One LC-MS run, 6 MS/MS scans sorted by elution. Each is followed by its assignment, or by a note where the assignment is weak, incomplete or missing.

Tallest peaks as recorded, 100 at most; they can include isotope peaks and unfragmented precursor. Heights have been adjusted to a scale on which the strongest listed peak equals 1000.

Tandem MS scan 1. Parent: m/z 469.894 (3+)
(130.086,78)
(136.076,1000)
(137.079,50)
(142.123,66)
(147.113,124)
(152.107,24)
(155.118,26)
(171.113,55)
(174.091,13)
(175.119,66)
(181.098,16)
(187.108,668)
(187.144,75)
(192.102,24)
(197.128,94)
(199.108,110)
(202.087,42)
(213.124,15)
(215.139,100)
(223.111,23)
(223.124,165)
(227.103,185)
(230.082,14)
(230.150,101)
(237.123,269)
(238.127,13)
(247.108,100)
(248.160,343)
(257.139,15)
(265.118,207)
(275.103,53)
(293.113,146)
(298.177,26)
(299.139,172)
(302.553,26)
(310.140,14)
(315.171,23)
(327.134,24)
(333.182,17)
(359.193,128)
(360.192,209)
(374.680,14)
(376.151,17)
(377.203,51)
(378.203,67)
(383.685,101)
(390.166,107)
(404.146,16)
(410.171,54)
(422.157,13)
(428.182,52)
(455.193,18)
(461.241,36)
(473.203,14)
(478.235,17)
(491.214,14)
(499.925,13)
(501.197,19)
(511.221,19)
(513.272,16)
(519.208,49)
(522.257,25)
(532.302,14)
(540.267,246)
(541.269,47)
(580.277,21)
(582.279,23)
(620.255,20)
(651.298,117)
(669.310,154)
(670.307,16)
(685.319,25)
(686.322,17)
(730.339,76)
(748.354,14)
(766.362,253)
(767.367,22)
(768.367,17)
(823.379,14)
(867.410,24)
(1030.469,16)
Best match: unassigned
Neutral mass: 1406.660 Da

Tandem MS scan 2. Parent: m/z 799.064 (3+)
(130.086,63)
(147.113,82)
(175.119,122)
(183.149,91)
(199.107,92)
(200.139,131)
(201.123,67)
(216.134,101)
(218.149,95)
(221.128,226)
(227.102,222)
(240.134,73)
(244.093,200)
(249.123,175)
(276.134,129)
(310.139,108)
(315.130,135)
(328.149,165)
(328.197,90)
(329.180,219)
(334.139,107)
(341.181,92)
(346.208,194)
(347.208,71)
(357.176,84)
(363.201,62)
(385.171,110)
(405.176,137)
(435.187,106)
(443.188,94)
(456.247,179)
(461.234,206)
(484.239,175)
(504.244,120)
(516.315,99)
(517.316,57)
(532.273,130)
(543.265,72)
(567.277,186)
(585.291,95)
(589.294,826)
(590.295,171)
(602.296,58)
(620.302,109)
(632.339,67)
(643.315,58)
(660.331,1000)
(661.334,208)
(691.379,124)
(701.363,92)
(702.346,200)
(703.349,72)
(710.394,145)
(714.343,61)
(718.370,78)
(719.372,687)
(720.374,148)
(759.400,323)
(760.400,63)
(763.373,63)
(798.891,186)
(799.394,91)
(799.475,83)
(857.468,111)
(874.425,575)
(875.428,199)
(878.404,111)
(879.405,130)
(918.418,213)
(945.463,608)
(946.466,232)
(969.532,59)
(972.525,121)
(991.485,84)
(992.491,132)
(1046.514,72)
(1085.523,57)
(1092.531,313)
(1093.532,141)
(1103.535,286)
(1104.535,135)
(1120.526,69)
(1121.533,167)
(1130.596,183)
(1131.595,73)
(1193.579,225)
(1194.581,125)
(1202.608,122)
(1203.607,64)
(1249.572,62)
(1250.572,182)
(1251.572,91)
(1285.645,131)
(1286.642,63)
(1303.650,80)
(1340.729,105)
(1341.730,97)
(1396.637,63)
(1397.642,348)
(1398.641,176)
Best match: unidentified
Neutral mass: 2394.170 Da

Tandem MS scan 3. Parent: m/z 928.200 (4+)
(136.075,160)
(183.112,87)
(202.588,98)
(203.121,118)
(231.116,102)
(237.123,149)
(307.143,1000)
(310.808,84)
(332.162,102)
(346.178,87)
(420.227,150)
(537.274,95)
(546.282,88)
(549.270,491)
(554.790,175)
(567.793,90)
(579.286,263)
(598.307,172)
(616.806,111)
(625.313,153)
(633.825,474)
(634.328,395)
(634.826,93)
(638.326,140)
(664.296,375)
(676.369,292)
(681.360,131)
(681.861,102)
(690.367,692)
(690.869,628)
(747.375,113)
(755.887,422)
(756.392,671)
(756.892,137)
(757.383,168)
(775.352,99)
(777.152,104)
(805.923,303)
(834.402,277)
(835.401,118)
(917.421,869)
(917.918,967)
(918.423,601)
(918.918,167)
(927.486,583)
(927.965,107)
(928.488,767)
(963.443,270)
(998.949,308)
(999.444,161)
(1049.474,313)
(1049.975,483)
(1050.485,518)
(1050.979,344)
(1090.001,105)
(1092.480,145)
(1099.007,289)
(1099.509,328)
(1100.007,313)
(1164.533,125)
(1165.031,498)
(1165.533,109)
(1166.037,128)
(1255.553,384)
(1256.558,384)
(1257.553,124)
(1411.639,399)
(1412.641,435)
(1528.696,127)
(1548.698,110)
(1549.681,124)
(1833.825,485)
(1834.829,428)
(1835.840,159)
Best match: KAAETHKDNLSALMVTYPSTHGVYEEGIDEIC(+57.02)K selected as M+3 - confident, 99%
Matched intensity: 83%; Backbone bonds with an ion: 19 of 32; Neutral mass: 3708.771 Da (M+3 peak)
Fragment assignments: y2 = 307.143 | y3 = 420.227 | y4 = 549.270 | y5 = 664.296 | y7 = 834.402 | y8 = 963.443 | y9 = 1092.480 | y10 = 1255.553 | y12 = 1411.639 | y13 = 1548.698 | y16 = 1833.825 | y16^2 = 917.421 | y17^2 = 998.949 | y18^2 = 1049.474 | y19^2 = 1099.007 | y20^2 = 1164.533 | b6 = 638.326 | b10^2 = 554.790 | b11^2 = 598.307 | b12^2 = 633.825 | b13^2 = 690.367 | b14^2 = 755.887 | y19-18^2 = 1090.001 | b2-17 = 183.112 | b10-17^2 = 546.282 | b13-18^2 = 681.360 | b14-17^2 = 747.375 | int(MV-28) = 203.121 | int(MV) = 231.116 | int(MVT) = 332.162 | int(PSTHGV) = 579.286 | Y immonium = 136.075 | b12^2 isotope = 634.328 | b12^2 2nd isotope = 634.826 | b13-18^2 isotope = 681.861 | b13^2 isotope = 690.869 | b14^2 isotope = 756.392 | b14^2 2nd isotope = 756.892 | y7 isotope = 835.401 | y16^2 isotope = 917.918 | y16^2 2nd isotope = 918.423 | y16^2 3rd isotope = 918.918 | y17^2 isotope = 999.444 | y18^2 isotope = 1049.975 | y18^2 2nd isotope = 1050.485 | y18^2 3rd isotope = 1050.979 | y19^2 isotope = 1099.509 | y19^2 2nd isotope = 1100.007 | y20^2 isotope = 1165.031 | y20^2 2nd isotope = 1165.533 | y20^2 3rd isotope = 1166.037 | y10 isotope = 1256.558 | y10 2nd isotope = 1257.553 | y12 isotope = 1412.641 | y16 isotope = 1834.829 | y16 2nd isotope = 1835.840

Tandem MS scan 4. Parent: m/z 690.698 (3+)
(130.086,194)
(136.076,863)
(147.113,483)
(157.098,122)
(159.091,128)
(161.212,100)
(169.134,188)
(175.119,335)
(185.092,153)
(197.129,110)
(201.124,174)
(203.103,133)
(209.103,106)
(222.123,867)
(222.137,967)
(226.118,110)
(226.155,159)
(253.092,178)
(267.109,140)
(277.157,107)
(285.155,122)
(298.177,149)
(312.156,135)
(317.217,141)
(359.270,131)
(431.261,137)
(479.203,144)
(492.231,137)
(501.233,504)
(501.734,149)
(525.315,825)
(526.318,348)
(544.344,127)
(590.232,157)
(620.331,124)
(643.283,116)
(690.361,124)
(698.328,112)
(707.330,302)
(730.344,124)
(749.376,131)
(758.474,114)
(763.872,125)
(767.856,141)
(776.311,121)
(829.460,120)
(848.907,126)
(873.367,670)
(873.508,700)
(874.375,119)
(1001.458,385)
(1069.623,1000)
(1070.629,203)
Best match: not identified
Neutral mass: 2069.072 Da

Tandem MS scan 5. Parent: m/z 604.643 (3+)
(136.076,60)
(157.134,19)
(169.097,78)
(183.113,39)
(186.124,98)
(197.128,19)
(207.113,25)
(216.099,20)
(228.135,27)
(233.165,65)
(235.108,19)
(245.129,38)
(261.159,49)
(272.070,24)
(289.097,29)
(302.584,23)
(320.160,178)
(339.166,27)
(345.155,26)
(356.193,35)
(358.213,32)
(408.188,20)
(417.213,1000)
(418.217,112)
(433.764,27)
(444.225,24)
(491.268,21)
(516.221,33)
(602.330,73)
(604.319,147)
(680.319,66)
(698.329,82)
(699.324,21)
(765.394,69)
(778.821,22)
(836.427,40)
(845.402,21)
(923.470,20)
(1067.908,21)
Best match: QVQC(+57.02)ISFIAYK(+57.02)PPGF - fairly confident, 90%
Matched intensity: 71%; Backbone bonds with an ion: 8 of 14; Neutral mass: 1810.907 Da
Fragment assignments: y3 = 320.160 | y4 = 417.213 | y5 = 602.330 | y6 = 765.394 | y7 = 836.427 | b2 = 228.135 | b3 = 356.193 | b4 = 516.221 | b3-17 = 339.166 | b6-18 = 698.329 | b7-18 = 845.402 | int(SF-28) = 207.113 | int(FI-28) = 233.165 | int(SF) = 235.108 | int(FI) = 261.159 | int(QC(+57.02)) = 289.097 | Y immonium = 136.076 | y4 isotope = 418.217

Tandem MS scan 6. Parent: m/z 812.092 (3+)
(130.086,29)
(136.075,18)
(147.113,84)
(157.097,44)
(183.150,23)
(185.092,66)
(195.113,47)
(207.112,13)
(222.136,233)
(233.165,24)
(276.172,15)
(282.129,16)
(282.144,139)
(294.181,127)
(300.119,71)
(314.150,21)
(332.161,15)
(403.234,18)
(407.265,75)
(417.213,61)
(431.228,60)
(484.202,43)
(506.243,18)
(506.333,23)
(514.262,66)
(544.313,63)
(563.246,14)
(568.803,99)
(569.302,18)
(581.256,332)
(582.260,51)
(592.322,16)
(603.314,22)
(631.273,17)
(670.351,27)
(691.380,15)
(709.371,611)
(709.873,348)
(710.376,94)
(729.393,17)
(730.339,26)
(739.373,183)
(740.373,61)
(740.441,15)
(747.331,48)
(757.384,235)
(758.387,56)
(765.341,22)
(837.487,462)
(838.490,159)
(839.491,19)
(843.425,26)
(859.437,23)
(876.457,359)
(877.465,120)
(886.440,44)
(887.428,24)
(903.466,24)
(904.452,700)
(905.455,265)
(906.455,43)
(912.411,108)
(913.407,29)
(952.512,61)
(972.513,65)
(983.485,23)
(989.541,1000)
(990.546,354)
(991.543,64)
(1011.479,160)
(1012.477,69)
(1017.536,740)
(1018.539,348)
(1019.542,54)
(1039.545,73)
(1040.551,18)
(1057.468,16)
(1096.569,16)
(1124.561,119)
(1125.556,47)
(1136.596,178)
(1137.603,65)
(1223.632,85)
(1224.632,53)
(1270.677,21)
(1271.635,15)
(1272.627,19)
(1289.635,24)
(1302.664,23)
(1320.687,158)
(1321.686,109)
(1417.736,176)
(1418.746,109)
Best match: REVEVGSFLPPSPSDPSFVLFK - confident, 99%
Matched intensity: 87%; Backbone bonds with an ion: 16 of 21; Neutral mass: 2433.254 Da
Fragment assignments: y1 = 147.113 | y2 = 294.181 | y3 = 407.265 | y4 = 506.333 | y6 = 740.441 | y7 = 837.487 | y8 = 952.512 | y9 = 1039.545 | y10 = 1136.596 | y10^2 = 568.803 | y11 = 1223.632 | y12 = 1320.687 | y13 = 1417.736 | y13^2 = 709.371 | b4 = 514.262 | b6 = 670.351 | b7 = 757.384 | b8 = 904.452 | b9 = 1017.536 | y1-17 = 130.086 | y2-18 = 276.172 | y11-18^2 = 603.314 | y12-18 = 1302.664 | b7-18 = 739.373 | b8-18 = 886.440 | b8-17 = 887.428 | b10-18 = 1096.569 | a7 = 729.393 | a8 = 876.457 | a9 = 989.541 | int(VG) = 157.097 | int(PS) = 185.092 | int(PP) = 195.113 | int(PPS) = 282.144 | int(PSD) = 300.119 | int(PSF-18) = 314.150 | int(PSF) = 332.161 | int(PSFV) = 431.228 | int(PSPSD) = 484.202 | int(PSFVL) = 544.313 | int(PPSPSD) = 581.256 | int(PSDPSF) = 631.273 | int(PSFVLF) = 691.380 | y10^2 isotope = 569.302 | int(PPSPSD) isotope = 582.260 | y13^2 isotope = 709.873 | y13^2 2nd isotope = 710.376 | b7-18 isotope = 740.373 | b7 isotope = 758.387 | y7 isotope = 838.490 | y7 2nd isotope = 839.491 | a8 isotope = 877.465 | b8 isotope = 905.455 | b8 2nd isotope = 906.455 | a9 isotope = 990.546 | a9 2nd isotope = 991.543 | b9 isotope = 1018.539 | b9 2nd isotope = 1019.542 | y9 isotope = 1040.551 | y10 isotope = 1137.603 | y11 isotope = 1224.632 | y12 isotope = 1321.686 | y13 isotope = 1418.746

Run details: The sample was taken from Cajanus cajan. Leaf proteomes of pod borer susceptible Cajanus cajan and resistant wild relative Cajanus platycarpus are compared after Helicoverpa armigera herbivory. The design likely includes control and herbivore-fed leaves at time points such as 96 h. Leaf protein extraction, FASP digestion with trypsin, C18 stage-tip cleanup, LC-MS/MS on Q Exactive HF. The sample: material: leaf. The digest was prepared with trypsin. Mass spectrometer: Q Exactive HF.